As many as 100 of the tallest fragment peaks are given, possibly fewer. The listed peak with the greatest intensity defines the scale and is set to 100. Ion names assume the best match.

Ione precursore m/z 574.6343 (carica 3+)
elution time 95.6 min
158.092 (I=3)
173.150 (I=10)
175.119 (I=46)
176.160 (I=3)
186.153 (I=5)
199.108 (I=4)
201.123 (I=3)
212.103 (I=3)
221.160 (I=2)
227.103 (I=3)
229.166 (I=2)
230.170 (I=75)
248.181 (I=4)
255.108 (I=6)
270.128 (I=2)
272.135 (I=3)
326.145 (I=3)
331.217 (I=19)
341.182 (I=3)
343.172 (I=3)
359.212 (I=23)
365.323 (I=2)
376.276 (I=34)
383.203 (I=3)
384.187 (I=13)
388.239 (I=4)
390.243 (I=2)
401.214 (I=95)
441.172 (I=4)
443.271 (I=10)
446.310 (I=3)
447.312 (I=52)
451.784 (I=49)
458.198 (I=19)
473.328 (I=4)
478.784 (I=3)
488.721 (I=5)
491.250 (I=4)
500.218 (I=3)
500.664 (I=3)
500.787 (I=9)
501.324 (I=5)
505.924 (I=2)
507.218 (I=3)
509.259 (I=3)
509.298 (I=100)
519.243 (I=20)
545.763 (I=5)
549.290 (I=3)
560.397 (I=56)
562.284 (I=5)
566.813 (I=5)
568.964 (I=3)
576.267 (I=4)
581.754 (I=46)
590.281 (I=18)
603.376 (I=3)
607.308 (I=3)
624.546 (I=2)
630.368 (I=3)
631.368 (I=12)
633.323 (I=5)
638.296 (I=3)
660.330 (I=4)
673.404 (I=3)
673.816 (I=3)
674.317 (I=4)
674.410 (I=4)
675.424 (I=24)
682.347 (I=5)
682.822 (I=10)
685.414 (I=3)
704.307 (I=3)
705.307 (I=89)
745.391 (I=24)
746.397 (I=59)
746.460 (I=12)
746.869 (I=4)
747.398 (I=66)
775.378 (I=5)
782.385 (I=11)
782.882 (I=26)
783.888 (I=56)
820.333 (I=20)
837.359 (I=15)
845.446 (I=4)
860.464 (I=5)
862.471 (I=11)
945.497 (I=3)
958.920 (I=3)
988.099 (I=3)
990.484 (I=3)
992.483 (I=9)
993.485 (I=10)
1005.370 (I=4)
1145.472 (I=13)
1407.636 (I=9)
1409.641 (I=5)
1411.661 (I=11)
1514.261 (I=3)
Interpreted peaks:
- y1 +K(+229.16), 376.276
- y2 +A, 447.312
- y3 +L, 560.397
- y4 +D, 675.424
- y5 +A, 746.460
- y6^2 +R, 451.784
- y7^2 +D, 509.298
- y8^2 +D, 566.813
- y10^2 +C(+57.02)A, 682.347
- b1 +(+229.16)-E, 359.212
- b2 +C(+57.02), 519.243
- b3 +A, 590.281
- b4 +D, 705.307
- b5 +D, 820.333
- b6^2 +R, 488.721
- b8^2 +AD, 581.754
- b9^2 +L, 638.296
- b10^2 +A, 673.816
- y6-NH3^2, 443.271
- y7-NH3^2, 500.787
- b8-NH3, 1145.472
- a1, 331.217
- a2, 491.250
- a3, 562.284
- prec-NH3^3, 568.964
- int DR, 272.135
- int DRA, 343.172
- int ADDR, 458.198
- intact tag, 230.170
- b10^2 iso1, 674.317
What it could be:
- (+229.16)-EC(+57.02)ADDRADLAK(+229.16) 0.99
Formula: C65[13C]8H122N18[15N]2O25S | Calculated mass: 1720.8820 Da | Backbone bonds with an ion: 10 of 10 | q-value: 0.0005 | Order taken from the database: none

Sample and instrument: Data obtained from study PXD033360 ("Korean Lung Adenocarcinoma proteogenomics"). Sample source (organism): Homo sapiens. Conditions of this sample: material: lung tissue; clinical group: never-smoker lung adenocarcinoma without EGFR or ALK alteration; extract: tryptic peptides, high-pH reversed-phase fraction, global proteome; fraction: 11. The protein sample was treated with trypsin for digestion. Fragment spectra were generated by HCD and measured on Q Exactive.